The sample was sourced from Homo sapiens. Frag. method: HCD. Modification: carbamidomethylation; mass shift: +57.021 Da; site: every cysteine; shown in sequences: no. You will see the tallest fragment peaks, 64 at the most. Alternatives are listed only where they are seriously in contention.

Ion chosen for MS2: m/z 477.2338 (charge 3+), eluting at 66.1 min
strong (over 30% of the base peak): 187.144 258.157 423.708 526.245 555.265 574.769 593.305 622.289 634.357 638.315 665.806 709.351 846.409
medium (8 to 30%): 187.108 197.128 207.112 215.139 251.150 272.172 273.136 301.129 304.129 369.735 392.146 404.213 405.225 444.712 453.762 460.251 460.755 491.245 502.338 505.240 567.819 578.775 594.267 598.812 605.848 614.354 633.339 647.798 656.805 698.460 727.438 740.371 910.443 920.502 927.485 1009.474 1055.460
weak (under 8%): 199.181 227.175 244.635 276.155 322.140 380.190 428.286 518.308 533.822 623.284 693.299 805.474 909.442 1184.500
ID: VSSFYHAFSGAQ[Deamidated]K, 99%
Mods: deamidation on Q12 | Theoretical neutral mass: 1428.6674 Da | Precursor mass error: +8.5 ppm | Observed mass: 1428.680 Da | Residues whose order the peaks leave open: G10-A11, Q12-K13
Peak identities:
y12^2+: 665.806
y7: 709.351
y8: 846.409
y8^2+: 423.708
y11^2+: 622.289
y6: 638.315
y9^2+: 505.240
y9: 1009.474
SSF-H2O internal: 304.129
y5: 491.245
b2: 187.108
y10^2+: 578.775
y12-H2O^2+: 656.805
y4: 404.213
y2: 276.155
SSF internal: 322.140